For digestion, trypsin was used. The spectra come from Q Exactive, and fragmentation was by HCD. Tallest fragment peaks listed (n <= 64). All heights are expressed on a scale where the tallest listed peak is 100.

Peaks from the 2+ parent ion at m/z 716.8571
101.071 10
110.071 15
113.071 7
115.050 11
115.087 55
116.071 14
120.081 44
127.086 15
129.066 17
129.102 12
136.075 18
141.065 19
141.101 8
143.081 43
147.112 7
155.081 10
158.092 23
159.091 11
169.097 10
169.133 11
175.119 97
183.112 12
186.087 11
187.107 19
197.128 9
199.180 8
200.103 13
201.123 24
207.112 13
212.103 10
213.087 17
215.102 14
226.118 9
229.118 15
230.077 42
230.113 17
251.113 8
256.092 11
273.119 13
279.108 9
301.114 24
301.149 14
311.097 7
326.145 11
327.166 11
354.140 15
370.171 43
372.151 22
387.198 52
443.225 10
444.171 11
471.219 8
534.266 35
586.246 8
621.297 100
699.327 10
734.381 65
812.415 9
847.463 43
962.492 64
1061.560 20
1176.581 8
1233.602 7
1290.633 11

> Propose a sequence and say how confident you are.
AAGGDVDLISFPDR
Match probability: 99%

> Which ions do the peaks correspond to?
101.071 (int. AG-CO), 115.050 (int. GG), 115.087 (a2), 120.081 (imm F), 129.066 (int. AG), 143.081 (b2), 158.092 (y1-NH3), 175.119 (y1), 183.112 (int. IS-H2O), 186.087 (int. AGG), 187.107 (int. DV-CO), 200.103 (b3), 201.123 (int. IS), 213.087 (int. PD), 215.102 (int. DV), 229.118 (int. DL), 230.077 (int. GGD), 273.119 (y2-NH3), 301.114 (int. AGGD), 354.140 (b5-H2O), 370.171 (y3-NH3), 372.151 (b5), 387.198 (y3), 443.225 (a6), 471.219 (b6), 534.266 (y4), 586.246 (b7), 621.297 (y5), 699.327 (b8), 734.381 (y6), 812.415 (b9), 847.463 (y7), 962.492 (y8), 1061.560 (y9), 1176.581 (y10), 1233.602 (y11), 1290.633 (y12)